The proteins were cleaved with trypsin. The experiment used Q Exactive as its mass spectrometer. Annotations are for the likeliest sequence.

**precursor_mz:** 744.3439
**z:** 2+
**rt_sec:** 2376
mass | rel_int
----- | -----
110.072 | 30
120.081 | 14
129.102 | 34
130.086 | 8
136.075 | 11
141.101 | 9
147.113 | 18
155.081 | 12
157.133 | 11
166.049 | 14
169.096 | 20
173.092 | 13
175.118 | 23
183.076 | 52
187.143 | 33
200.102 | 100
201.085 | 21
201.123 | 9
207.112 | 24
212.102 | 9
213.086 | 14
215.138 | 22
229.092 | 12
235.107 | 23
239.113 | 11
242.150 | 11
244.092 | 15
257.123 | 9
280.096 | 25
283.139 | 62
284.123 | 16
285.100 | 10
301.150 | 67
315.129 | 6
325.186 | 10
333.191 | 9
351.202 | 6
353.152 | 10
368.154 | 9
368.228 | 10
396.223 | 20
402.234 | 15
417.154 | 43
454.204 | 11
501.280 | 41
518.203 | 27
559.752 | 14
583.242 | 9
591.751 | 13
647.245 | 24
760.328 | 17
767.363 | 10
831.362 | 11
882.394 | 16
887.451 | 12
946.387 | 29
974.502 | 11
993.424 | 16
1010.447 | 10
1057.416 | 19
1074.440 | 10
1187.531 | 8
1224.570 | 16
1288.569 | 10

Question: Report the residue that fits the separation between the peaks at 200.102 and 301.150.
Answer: For a gap of 101.048, the match is threonine (T), with residue mass 101.048.

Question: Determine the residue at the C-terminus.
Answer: Asparagine, symbol N.

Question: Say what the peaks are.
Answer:
immonium H 110.072
b2-NH3 183.076
int(TL-CO) 187.143
b2 200.102
int(TL) 215.138
int(TH) 239.113
int(LQ) 242.150
int(QD) 244.092
y2 280.096
b3-H2O 283.139
b3-NH3 284.123
int(HM[Oxidation]) 285.100
b3 301.150
int(QDA) 315.129
int(ETH) 368.154
b4-H2O 396.223
y3 417.154
y4-CH4SO 454.204
y4 518.203
y5-CH4SO 583.242
y5 647.245
y6 760.328
y7-CH4SO 767.363
y7 831.362
y8-CH4SO 882.394
y8 946.387
y9-CH4SO 1010.447
y9-NH3 1057.416
y9 1074.440
y10 1187.531
y11 1288.569

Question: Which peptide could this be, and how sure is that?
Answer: AQTLQDAIETHM[Oxidation]N (0.99)

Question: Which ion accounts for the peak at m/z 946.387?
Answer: The ion y8 gives the peak at m/z 946.387; it corresponds to the last 8 residues (DAIETHMN), charge 1+.

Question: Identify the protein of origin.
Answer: Thioredoxin domain-containing protein (PANT1444_LOCUS9304, A0A7S0HKB6), residues 137 to 149.

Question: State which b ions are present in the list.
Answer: b2 and b3.